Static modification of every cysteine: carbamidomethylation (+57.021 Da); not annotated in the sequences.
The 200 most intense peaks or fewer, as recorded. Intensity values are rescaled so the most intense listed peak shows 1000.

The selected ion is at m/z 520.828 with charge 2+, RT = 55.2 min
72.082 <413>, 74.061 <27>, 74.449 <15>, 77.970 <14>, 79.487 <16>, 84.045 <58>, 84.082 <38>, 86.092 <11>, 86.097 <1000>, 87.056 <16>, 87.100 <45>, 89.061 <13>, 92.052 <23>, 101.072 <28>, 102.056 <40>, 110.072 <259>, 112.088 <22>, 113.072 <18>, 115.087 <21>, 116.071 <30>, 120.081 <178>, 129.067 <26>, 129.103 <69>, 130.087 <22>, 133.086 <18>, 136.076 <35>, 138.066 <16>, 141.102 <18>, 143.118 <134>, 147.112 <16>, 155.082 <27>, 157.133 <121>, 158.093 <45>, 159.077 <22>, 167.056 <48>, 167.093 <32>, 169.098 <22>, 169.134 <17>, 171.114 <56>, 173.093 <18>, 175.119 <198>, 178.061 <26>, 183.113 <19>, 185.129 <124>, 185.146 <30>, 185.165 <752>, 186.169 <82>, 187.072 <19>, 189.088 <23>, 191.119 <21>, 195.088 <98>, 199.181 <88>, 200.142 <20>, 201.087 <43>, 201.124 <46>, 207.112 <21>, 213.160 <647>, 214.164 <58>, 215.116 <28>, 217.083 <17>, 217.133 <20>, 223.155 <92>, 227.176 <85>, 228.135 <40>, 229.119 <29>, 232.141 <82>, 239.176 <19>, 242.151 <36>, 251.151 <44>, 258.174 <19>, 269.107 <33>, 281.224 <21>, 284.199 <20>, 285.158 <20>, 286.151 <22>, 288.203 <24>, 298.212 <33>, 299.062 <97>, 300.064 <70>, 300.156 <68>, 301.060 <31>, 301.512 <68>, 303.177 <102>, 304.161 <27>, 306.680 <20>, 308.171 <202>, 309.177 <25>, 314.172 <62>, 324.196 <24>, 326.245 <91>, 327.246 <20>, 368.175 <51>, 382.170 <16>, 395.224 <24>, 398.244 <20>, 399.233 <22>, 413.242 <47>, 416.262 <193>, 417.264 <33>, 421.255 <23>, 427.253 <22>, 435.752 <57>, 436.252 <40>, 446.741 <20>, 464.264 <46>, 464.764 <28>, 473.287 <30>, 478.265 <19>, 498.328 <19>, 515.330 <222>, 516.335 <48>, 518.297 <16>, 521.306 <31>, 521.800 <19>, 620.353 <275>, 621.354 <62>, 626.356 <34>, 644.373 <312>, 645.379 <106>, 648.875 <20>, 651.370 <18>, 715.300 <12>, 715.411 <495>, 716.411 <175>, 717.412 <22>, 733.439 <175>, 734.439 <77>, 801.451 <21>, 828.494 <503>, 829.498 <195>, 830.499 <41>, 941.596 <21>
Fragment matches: 86.097 is immonium L/I, 185.165 is a2, 213.160 is b2, 828.494 is y8, 715.411 is y7, 72.082 is immonium V, 644.373 is y6, 515.330 is y5, 175.119 is y1, 829.498 is y8 M+1, 416.262 is y4, 716.411 is y7 M+1, 185.129 is LA internal, 157.133 is LA-CO internal, 645.379 is y6 M+1, 303.177 is y3, 326.245 is b3, 199.181 is LL-CO internal, 227.176 is LL internal, 232.141 is y2, 186.169 is a2 M+1, 300.156 is AEV internal, 314.172 is LAE internal, 84.045 is immonium E-H2O, 214.164 is b2 M+1, 516.335 is y5 M+1, 413.242 is LAEV internal, 201.124 is EV-CO internal, 158.093 is y1-NH3, 87.100 is immonium L/I M+1, 201.087 is AE internal, 830.499 is y8 M+2, 102.056 is immonium E, 242.151 is LAG internal, 417.264 is y4 M+1, 298.212 is LLA internal, 229.119 is EV internal, 101.072 is AG-CO internal, 215.116 is y2-NH3, 129.067 is AG internal, 427.253 is LLAE internal, 717.412 is y7 M+2, 286.151 is y3-NH3, 399.233 is y4-NH3, 112.088 is immonium R-NH3, 327.246 is b3 M+1, 284.199 is VLA internal, 173.093 is AE-CO internal
Leading candidate: VLLAEVLAGR
Est. probability: 99%
Elemental formula: C47H85N13O13
Backbone bonds with an ion: 8 of 9
Protein: FAD-dependent oxidoreductase (OGH68_11300, A0ABY6I5A7)
Location: 41-50
Observed mass: 1039.641 Da

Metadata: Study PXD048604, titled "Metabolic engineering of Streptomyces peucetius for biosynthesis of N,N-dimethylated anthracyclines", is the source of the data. The biological source of the sample is Streptomyces peucetius subsp. caesius. enzyme=trypsin. Acquisition details: instrument Q Exactive HF, fragmentation HCD.